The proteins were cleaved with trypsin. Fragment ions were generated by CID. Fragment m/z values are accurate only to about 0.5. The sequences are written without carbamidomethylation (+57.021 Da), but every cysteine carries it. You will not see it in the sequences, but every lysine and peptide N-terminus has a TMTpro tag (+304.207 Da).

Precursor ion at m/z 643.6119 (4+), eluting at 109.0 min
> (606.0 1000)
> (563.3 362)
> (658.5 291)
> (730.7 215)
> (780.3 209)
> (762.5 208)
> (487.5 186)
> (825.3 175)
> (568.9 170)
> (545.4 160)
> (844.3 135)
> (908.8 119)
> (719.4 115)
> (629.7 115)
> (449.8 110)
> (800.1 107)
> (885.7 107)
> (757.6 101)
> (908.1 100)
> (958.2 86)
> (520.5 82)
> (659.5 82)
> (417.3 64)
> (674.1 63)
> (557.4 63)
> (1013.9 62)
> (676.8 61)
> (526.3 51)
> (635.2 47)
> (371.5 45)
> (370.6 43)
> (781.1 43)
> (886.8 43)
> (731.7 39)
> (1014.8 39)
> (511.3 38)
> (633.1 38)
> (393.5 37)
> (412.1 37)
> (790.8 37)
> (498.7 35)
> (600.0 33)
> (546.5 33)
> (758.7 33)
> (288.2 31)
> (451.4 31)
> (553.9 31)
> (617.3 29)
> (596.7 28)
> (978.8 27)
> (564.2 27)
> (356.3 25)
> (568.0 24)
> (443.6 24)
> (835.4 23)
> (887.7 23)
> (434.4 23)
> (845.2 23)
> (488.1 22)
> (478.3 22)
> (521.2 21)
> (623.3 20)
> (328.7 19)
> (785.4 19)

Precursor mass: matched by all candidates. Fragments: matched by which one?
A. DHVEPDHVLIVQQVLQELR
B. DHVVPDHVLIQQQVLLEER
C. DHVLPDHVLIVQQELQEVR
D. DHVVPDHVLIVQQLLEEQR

Chosen: A (DHVEPDHVLIVQQVLQELR). Ion types: b and y; matched: 33 for A, 14 for B, 7 for C and 9 for D.

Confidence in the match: very high, 99%
Ion assignments:
y2: 288.2
y3: 417.3
y4: 545.4
y5: 658.5
y6: 757.6
y7: 885.7
b2: 557.4
b4: 785.4
b9^2+: 674.1
b9^3+: 449.8
b10^2+: 730.7
b10^3+: 487.5
b11^2+: 780.3
b12^2+: 844.3
b12^3+: 563.3
b13^2+: 908.1
b13^3+: 606.0
b17^3+: 762.5
b18^3+: 800.1
b16^3+ or y12^2+: 719.4
y4 isotope: 546.5
y5 isotope: 659.5
y6 isotope: 758.7
y7 isotope: 886.8